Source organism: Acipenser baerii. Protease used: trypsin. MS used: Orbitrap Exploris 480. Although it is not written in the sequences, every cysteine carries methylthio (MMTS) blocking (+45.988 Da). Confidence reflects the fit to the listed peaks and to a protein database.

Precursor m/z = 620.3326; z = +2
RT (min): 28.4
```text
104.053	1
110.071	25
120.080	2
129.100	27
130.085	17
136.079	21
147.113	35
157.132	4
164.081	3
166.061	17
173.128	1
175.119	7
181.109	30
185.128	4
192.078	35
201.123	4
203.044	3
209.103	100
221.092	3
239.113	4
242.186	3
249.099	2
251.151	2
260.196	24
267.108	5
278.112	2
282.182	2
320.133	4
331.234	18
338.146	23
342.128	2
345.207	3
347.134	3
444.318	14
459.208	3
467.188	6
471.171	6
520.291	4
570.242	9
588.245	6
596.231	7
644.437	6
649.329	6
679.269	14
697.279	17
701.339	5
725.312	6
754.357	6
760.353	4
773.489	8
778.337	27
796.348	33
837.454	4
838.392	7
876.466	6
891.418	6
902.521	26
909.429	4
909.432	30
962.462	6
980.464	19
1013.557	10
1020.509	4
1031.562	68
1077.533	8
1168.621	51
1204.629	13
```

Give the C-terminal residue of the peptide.
Lysine (K)

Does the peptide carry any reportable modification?
No, nothing to report.

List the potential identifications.
AHEEETVLALK
Assignment confidence: 0.99
Not ruled out: nothing close

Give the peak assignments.
H immonium = 110.071; y1-NH3 = 130.085; y1 = 147.113; internal LA-CO = 157.132; internal TV-CO = 173.128; a2 = 181.109; internal LA = 185.128; internal TV = 201.123; b2 = 209.103; internal HE-CO = 239.113; y2-H2O = 242.186; internal HE-H2O = 249.099; y2 = 260.196; internal HE = 267.108; b3-H2O = 320.133; y3 = 331.234; b3 = 338.146; y4 = 444.318; internal EETV = 459.208; b4 = 467.188; b5 = 596.231; y6 = 644.437; b6-H2O = 679.269; b6 = 697.279; b7-H2O = 778.337; b7 = 796.348; b8-H2O = 891.418; y8 = 902.521; b8 = 909.432; b9-H2O = 962.462; b9 = 980.464; y9-H2O = 1013.557; y9 = 1031.562; y10 = 1168.621

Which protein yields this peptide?
Vitellogenin (EOD39_13742, A0A662YPA3, Acipenser ruthenus), residues 430 to 440 (shared; other genes: 3).